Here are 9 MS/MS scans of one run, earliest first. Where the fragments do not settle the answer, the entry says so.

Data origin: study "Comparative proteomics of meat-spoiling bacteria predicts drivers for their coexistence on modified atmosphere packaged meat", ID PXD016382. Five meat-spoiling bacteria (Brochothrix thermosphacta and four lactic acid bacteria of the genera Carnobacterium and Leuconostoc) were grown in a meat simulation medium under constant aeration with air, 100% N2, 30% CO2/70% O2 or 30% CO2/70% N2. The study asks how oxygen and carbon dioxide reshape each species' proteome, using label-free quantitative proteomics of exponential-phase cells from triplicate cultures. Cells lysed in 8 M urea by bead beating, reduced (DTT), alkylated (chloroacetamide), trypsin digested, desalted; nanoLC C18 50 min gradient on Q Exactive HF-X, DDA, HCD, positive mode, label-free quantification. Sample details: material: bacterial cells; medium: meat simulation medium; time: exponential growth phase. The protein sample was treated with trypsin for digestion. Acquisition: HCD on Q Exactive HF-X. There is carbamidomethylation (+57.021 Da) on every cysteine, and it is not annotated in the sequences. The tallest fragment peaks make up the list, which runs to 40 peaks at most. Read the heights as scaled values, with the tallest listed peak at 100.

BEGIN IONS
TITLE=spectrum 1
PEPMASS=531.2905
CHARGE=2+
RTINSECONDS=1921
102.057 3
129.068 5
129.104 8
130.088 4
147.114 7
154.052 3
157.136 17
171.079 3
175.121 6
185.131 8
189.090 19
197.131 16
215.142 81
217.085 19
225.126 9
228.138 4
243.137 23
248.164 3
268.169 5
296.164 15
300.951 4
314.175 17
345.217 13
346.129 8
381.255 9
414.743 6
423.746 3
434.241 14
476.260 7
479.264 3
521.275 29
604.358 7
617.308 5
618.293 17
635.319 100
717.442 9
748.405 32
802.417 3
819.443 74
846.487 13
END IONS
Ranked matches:
1. EIAINSGTTR - 0.99
Matched intensity: 72%
Protein: Crp/Fnr family transcriptional regulator (RAK27_03300, A0AAW9JQV1)
Organism: Carnobacterium maltaromaticum
Precursor neutral mass: 1060.566 Da
Peak annotations: 175.121 (y1); 434.241 (y4); 521.275 (y5); 635.319 (y6); 748.405 (y7); 819.443 (y8); 243.137 (b2); 314.175 (b3); 617.308 (y6-H2O); 618.293 (y6-NH3); 802.417 (y8-NH3); 225.126 (b2-H2O); 296.164 (b3-H2O); 102.057 (a1); 215.142 (a2); 157.136 (internal-IA-CO); 185.131 (internal-IA); 228.138 (internal-IN)
Probably mixed in: SEELKMPTK [z=2] - 147.114 (y1); 217.085 (b2); 248.164 (y2); 345.217 (y3); 346.129 (b3); 476.260 (y4); 604.358 (y5); 717.442 (y6); 846.487 (y7)

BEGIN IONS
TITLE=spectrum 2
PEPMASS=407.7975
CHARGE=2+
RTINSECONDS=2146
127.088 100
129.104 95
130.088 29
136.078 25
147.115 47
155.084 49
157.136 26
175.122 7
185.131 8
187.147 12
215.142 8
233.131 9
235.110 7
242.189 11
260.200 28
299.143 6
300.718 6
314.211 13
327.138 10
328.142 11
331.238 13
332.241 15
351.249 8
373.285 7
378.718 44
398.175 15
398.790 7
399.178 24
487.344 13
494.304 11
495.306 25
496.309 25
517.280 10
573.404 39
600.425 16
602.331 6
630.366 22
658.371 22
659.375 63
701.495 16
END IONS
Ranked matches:
1. LKTVLLK - 0.99
Matched intensity: 32%
Protein: Arginine deiminase (arcA, A0AAW9JM70)
Organism: Carnobacterium maltaromaticum
Precursor neutral mass: 813.580 Da
Peak annotations: 147.115 (y1); 260.200 (y2); 373.285 (y3); 573.404 (y5); 701.495 (y6); 242.189 (b2); 129.104 (y1-H2O); 130.088 (y1-NH3); 398.790 (parent-H2O^2); 314.211 (internal-TVL)

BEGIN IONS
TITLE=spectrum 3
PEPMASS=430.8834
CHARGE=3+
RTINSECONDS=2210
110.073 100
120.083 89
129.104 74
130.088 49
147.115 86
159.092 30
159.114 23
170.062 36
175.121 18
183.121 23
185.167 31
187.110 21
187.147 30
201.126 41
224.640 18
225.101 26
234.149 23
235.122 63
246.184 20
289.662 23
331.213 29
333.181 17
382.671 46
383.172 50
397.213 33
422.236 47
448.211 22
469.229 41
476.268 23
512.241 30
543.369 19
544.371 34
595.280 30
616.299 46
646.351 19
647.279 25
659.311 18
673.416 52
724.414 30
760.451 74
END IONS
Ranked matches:
1. DLTDIKDDAER - 0.60
Precursor neutral mass: 1289.628 Da
Peak annotations: 175.121 (y1); 201.126 (a2)

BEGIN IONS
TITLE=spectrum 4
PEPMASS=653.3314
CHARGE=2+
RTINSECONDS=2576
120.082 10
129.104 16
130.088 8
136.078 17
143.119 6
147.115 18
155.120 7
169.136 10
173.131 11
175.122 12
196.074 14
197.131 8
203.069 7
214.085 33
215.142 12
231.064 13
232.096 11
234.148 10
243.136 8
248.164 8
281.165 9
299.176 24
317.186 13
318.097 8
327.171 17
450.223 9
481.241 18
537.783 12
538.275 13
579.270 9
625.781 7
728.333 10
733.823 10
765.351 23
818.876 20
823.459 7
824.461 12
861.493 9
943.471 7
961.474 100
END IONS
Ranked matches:
1. GSSIPVWETDSK - 0.99
Matched intensity: 57%
Protein: Lipoprotein (RAK27_09635, A0AAW9JQH6)
Organism: Carnobacterium maltaromaticum
Precursor neutral mass: 1304.648 Da
Peak annotations: 147.115 (y1); 234.148 (y2); 450.223 (y4); 579.270 (y5); 765.351 (y6); 961.474 (y8); 481.241 (y8^2); 537.783 (y9^2); 232.096 (b3); 129.104 (y1-H2O); 130.088 (y1-NH3); 943.471 (y8-H2O); 214.085 (b3-H2O); 327.171 (b4-H2O); 169.136 (internal-PV-CO); 197.131 (internal-PV); 203.069 (internal-DS); 728.333 (internal-PVWETD)

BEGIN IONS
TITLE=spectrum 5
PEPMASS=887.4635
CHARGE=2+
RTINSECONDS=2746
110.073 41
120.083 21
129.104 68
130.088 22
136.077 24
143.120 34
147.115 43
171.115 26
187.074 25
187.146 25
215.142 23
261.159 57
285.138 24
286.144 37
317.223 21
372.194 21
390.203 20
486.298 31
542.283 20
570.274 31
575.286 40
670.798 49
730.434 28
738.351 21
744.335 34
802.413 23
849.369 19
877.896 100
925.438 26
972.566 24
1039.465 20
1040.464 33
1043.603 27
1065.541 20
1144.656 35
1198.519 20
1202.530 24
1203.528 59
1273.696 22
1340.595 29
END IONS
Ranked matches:
1. AVSNEETAEIYHLGIK - 0.99
Matched intensity: 36%
Protein: Pyridoxal phosphate homeostasis protein (RAK27_15930, A0AAW9K5Z9)
Organism: Carnobacterium maltaromaticum
Precursor neutral mass: 1772.912 Da
Peak annotations: 147.115 (y1); 317.223 (y3); 730.434 (y6); 972.566 (y8); 1043.603 (y9); 1144.656 (y10); 1273.696 (y11); 802.413 (y14^2); 171.115 (b2); 372.194 (b4); 129.104 (y1-H2O); 130.088 (y1-NH3); 143.120 (a2); 110.073 (Imm-H); 136.077 (Imm-Y)
Probably mixed in: EGVFHYDWYGQENK [z=2] - 187.074 (b2); 261.159 (y2); 286.144 (b3); 390.203 (y3); 570.274 (b5); 575.286 (y5); 738.351 (y6); 1039.465 (y8); 1202.530 (y9)

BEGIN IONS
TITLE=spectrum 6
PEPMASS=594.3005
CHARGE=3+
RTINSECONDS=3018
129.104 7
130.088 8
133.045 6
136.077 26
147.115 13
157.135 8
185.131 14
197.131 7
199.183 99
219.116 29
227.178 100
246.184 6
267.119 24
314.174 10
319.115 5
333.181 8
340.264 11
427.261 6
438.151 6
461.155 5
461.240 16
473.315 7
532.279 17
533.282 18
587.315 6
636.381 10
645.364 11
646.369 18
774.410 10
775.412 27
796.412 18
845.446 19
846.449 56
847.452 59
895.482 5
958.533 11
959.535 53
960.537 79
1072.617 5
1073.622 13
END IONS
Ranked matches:
1. ELDEGFFIKDPDEVK - 0.60
Precursor neutral mass: 1779.880 Da
Peak annotations: 147.115 (y1); 246.184 (y2); 587.315 (y5); 130.088 (y1-NH3)

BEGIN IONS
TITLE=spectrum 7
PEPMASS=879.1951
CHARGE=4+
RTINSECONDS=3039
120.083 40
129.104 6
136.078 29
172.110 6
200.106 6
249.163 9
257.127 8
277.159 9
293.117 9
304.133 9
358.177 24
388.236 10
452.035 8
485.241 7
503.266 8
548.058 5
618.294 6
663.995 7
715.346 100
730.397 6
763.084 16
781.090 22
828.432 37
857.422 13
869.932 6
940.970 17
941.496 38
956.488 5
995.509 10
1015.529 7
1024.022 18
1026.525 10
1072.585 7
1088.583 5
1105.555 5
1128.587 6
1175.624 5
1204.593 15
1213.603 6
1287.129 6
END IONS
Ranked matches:
1. IYATTDKAQGALKNEANAEGYESFIIPDDVGGR - 0.90
Matched intensity: 65%
Protein: Glucose-6-phosphate isomerase (pgi, A0AAW9K0W1)
Organism: Carnobacterium maltaromaticum
Precursor neutral mass: 3512.751 Da
Peak annotations: 388.236 (y4); 503.266 (y5); 618.294 (y6); 715.346 (y7); 358.177 (y7^2); 828.432 (y8); 1088.583 (y10); 1175.624 (y11); 277.159 (b2); 995.509 (b19^2); 1024.022 (b20^2); 1105.555 (b21^2); 1213.603 (b23^2); 1287.129 (b24^2); 1204.593 (b23-H2O^2); 249.163 (a2); 172.110 (internal-AQ-CO); 200.106 (internal-AQ); 257.127 (internal-AQG); 293.117 (internal-YE); 120.083 (Imm-F); 136.078 (Imm-Y)

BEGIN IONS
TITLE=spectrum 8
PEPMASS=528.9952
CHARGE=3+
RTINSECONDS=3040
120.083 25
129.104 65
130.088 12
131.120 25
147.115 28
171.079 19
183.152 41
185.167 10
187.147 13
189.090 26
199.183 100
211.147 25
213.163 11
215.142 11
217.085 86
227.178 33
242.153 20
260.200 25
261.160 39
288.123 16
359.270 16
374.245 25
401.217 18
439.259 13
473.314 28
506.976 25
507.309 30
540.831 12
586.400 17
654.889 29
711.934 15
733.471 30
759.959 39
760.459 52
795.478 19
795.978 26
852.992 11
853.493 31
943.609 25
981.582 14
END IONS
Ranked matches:
1. LQGNKTPIFLVINK - 0.99
Matched intensity: 30%
Protein: GTPase Era (era, A0AAW9JWF4)
Organism: Carnobacterium maltaromaticum
Precursor neutral mass: 1583.964 Da
Peak annotations: 147.115 (y1); 261.160 (y2); 374.245 (y3); 473.314 (y4); 586.400 (y5); 733.471 (y6); 943.609 (y8); 242.153 (b2); 129.104 (y1-H2O); 130.088 (y1-NH3); 401.217 (internal-GNKT); 120.083 (Imm-F)

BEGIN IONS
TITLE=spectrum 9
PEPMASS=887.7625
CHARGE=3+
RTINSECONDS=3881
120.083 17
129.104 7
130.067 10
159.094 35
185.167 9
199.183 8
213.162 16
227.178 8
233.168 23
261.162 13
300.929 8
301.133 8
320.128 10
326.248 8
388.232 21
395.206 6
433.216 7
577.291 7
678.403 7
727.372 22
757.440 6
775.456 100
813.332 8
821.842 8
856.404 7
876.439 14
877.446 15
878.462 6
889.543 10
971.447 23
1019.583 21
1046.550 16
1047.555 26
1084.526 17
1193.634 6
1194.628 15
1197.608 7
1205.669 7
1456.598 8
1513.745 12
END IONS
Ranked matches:
1. GTEDEIHMENWNWMLPGLIYGR - 0.60
Precursor neutral mass: 2660.266 Da
Peak annotations: 395.206 (y3); 678.403 (y6); 775.456 (y7); 388.232 (y7^2); 1019.583 (y9); 1205.669 (y10); 1456.598 (b12); 821.842 (b13^2); 813.332 (b13-NH3^2); 159.094 (Imm-W)
Probably mixed in: IFGDFFGLGEISDVEK [z=2] - 261.162 (b2); 433.216 (b4); 577.291 (y5); 876.439 (y8); 1046.550 (y10)